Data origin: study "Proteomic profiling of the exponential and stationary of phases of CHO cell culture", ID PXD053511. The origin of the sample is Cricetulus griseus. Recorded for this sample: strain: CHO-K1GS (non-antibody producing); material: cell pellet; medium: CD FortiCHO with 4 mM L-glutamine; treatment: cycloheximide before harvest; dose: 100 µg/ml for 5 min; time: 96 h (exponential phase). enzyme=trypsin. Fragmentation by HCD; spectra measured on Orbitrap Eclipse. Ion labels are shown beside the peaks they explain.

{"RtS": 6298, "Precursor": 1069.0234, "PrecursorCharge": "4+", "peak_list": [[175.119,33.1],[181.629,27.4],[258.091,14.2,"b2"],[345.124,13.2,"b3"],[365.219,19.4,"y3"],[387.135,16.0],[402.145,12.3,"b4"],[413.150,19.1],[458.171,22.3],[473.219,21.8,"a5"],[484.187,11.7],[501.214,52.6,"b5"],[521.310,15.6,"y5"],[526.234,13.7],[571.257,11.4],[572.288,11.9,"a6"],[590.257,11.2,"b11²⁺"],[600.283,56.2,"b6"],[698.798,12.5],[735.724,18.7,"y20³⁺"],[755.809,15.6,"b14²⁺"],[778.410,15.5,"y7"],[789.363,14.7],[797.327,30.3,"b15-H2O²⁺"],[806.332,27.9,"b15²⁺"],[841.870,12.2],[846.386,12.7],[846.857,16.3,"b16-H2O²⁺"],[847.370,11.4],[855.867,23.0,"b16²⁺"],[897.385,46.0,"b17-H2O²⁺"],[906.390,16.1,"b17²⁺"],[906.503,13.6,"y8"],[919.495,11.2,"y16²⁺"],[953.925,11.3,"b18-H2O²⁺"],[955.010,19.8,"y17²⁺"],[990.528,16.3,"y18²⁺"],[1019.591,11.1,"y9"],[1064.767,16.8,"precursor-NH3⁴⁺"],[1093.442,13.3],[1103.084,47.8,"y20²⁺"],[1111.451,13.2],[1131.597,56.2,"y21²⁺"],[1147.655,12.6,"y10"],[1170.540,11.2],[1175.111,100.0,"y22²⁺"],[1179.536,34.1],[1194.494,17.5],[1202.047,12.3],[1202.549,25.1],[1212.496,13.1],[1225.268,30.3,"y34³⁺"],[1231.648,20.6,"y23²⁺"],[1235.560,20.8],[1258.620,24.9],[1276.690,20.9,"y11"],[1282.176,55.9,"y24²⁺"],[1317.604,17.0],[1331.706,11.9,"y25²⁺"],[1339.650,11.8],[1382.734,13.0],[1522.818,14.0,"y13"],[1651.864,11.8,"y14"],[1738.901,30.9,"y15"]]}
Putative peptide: C[Carbamidomethyl]PSGVVPAC[Carbamidomethyl]HNSEDTVTISGPQAAVSEFVEQLKQEGVFAK (99%)
Molecular formula: C184H290N50O63S2
Bond coverage: 26 of 39
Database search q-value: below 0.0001
Protein match: Fatty acid synthase (Fasn, G3GXD7)
Species: Cricetulus griseus